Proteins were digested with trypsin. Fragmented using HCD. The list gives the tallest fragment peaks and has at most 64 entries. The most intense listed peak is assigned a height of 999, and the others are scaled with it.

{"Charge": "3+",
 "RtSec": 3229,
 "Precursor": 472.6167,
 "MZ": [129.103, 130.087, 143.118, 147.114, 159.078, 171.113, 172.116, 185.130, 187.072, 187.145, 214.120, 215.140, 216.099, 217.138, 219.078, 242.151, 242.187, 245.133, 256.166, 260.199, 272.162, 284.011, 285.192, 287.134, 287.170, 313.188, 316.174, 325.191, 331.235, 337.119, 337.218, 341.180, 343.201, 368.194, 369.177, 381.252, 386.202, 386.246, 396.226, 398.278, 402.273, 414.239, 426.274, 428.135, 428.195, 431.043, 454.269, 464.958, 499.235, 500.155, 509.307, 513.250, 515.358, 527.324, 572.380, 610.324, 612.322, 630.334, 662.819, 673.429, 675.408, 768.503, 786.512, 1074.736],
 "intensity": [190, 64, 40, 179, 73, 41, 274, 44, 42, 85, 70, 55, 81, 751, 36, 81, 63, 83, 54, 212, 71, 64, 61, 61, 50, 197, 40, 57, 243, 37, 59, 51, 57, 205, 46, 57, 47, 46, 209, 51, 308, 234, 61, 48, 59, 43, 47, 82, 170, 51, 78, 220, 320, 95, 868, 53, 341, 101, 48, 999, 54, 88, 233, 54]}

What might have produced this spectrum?
1. MIATGGVITGLAALK 99%

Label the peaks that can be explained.
- 673.429: y7
- 572.380: y6
- 217.138: a2
- 612.322: b7-H2O
- 515.358: y5
- 402.273: y4
- 331.235: y3
- 786.512: y8
- 513.250: b6-H2O
- 260.199: y2
- 313.188: int(GLAA)
- 129.103: y1-H2O
- 147.114: y1
- 630.334: b7
- 768.503: y8-H2O
- 187.145: int(IT-CO)
- 245.133: b2
- 216.099: int(TGG)
- 242.151: int(GLA)
- 159.078: int(TG)
- 272.162: int(ITG)
- 214.120: int(GGV)
- 130.087: y1-NH3
- 242.187: y2-H2O
- 287.134: int(ATGG)
- 337.218: y7²⁺
- 343.201: int(IATG)
- 215.140: int(IT)
- 256.166: int(LAA)
- 185.130: int(IA)
- 171.113: int(GL)
- 143.118: int(GL-CO)
- 316.174: b3

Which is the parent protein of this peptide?
Transmembrane protein 200A (TMEM200A, Q86VY9), residues 1 to 15.